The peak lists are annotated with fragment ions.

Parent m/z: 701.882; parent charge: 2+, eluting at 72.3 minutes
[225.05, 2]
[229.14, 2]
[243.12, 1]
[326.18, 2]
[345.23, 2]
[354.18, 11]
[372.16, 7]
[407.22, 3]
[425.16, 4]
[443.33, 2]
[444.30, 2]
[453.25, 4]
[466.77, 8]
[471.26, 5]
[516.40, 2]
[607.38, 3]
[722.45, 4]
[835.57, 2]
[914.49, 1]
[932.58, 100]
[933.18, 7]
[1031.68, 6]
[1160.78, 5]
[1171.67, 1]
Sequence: none found
Measured neutral mass: 1401.749 Da

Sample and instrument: The peptides come from proteins digested with trypsin. The fragment scans are low resolution (about ±0.5 m/z).